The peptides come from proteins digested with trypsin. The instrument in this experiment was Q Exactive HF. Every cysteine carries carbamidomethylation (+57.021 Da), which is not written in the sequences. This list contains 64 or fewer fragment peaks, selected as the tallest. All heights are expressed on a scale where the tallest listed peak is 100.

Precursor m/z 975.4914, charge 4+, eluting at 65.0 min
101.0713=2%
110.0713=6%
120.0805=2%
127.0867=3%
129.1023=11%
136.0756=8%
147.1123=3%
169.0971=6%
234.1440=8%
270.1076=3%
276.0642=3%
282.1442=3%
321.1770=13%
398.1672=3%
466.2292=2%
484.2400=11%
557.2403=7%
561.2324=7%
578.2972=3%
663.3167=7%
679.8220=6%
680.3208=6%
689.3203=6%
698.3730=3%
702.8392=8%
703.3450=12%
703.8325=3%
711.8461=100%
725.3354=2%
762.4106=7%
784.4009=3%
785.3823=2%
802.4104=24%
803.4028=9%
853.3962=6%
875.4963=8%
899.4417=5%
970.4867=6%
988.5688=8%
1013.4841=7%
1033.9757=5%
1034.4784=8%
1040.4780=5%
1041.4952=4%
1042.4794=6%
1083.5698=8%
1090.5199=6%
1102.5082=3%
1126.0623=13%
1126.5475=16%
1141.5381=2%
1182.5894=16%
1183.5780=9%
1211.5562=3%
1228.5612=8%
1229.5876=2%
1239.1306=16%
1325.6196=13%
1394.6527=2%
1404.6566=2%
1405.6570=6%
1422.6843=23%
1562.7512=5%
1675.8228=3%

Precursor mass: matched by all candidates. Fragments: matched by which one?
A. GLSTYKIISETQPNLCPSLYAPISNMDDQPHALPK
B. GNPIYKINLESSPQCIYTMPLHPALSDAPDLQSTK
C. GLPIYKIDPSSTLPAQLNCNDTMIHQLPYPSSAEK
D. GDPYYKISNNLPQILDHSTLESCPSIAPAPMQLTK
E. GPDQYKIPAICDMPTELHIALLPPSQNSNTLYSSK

E. Series b and y, matched ions: 3 for A, 1 for B, 1 for C, 3 for D and 26 for E.

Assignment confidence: very high
Interpreted peaks: 101.07 (imm Q) | 110.07 (imm H) | 127.09 (a2) | 129.10 (y1-H2O) | 136.08 (imm Y) | 147.11 (y1) | 169.10 (internal PA) | 234.14 (y2) | 270.11 (b3) | 276.06 (internal CD) | 282.14 (internal PPS) | 321.18 (y3) | 398.17 (b4) | 466.23 (y4-H2O) | 484.24 (y4) | 557.24 (internal PAICD) | 561.23 (b5) | 663.32 (y12++) | 679.82 (b12++) | 680.32 (b12++ iso1) | 689.32 (b6) | 698.37 (y6) | 702.84 (y13-H2O++) | 703.35 (y13-NH3++) | 711.85 (y13++) | 784.40 (b7-H2O) | 785.38 (b7-NH3) | 802.41 (b7) | 899.44 (y8) | 970.49 (b9) | 1013.48 (y9) | 1033.98 (b18++) | 1034.48 (b18++ iso1) | 1083.57 (b10) | 1090.52 (b19++) | 1126.06 (b20++) | 1141.54 (y10) | 1182.59 (b21++) | 1211.56 (y11-NH3) | 1228.56 (y11) | 1239.13 (b22++) | 1325.62 (y12) | 1404.66 (y13-H2O) | 1405.66 (y13-NH3) | 1422.68 (y13)